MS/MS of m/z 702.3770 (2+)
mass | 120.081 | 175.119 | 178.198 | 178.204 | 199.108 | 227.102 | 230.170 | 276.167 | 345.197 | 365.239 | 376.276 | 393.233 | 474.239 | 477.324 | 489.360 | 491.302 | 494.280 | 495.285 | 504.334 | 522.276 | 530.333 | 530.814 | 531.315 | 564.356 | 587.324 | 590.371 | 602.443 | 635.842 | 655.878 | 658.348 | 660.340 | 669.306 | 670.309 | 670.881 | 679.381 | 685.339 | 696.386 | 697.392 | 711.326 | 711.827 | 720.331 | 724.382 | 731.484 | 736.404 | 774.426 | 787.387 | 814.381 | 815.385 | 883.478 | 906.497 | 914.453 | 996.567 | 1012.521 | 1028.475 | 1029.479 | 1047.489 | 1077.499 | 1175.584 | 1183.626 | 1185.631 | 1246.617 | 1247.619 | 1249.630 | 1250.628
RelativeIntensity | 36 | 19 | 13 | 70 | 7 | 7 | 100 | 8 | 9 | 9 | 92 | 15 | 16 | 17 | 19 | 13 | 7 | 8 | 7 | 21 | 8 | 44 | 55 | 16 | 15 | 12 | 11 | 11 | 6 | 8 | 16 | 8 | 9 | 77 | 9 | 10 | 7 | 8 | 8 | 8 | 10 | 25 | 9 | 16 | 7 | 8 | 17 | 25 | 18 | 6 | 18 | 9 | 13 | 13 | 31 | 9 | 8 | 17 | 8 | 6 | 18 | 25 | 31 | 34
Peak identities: 376.28 is y1 +K(+229.16), 491.30 is y2 +D, 590.37 is y3 +V, 393.23 is b1 +(+229.16)-Y, 522.28 is b2 +E, 685.34 is b3 +Y, 814.38 is b4 +E, 1028.48 is b6 +VD, 365.24 is a1, 494.28 is a2, 230.17 is whole tag
Peptide call: (+229.16)-YEYEVDK(+229.16)
Reliability: 0.99
Also possible: none
Modified residues: a TMT 6/10/11-plex tag on the N-terminus and a TMT 6/10/11-plex tag on K7 | Elemental formula: C59[13C]8H100N10[15N]2O20 | Calculated mass: 1402.7386 Da | Share of listed intensity explained: 25% | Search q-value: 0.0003 | Protein match: Endoplasmic reticulum-Golgi intermediate compartment protein 2 (Ergic2, Q9CR89) | Location: 62-68 | Measured neutral mass: 1402.739 Da | Order not shown by the fragments: none

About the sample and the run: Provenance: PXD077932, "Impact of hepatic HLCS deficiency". Taxon: Mus musculus. Sample details: run type: fraction series; material: liver; genotype: Hlcs floxed; time: 24 h fasted; tmt mix: eGFP-injected control and iCre-injected Hlcs liver knockout; fraction: 17. The digestion used trypsin. Fragment spectra were generated by HCD and measured on Orbitrap Fusion Lumos.